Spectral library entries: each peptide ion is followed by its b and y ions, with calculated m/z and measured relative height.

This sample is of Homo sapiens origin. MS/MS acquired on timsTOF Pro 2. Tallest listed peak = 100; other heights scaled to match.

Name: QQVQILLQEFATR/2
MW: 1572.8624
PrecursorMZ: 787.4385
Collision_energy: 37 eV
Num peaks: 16
257.124 30 b2
276.167 31 y2
347.204 39 y3
356.193 44 b3
484.251 40 b4
494.272 47 y4
597.336 34 b5
623.315 57 y5
710.420 25 b6
751.373 53 y6
823.504 21 b7
864.457 81 y7
977.541 100 y8
1090.625 54 y9
1218.684 20 y10
1317.753 21 y11

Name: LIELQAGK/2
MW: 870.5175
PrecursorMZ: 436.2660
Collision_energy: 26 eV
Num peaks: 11
204.134 3 y2
227.175 3 b2
275.171 9 y3
356.218 5 b3
403.230 8 y4
469.302 2 b4
516.314 20 y5
597.361 1 b5
645.357 100 y6
668.398 1 b6
758.441 31 y7

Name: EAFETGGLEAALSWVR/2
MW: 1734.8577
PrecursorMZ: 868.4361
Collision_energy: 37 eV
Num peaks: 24
274.187 44 y2
348.155 60 b3
460.267 100 y3
477.198 86 b4
547.299 61 y4
578.246 25 b5
635.267 54 b6
660.383 59 y5
692.289 31 b7
731.420 9 y6
802.457 99 y7
805.373 29 b8
931.500 63 y8
934.415 39 b9
1005.452 46 b10
1044.584 42 y9
1076.490 20 b11
1101.605 43 y10
1158.627 39 y11
1189.573 7 b12
1259.674 16 y12
1276.606 8 b13
1388.717 8 y13
1462.685 7 b14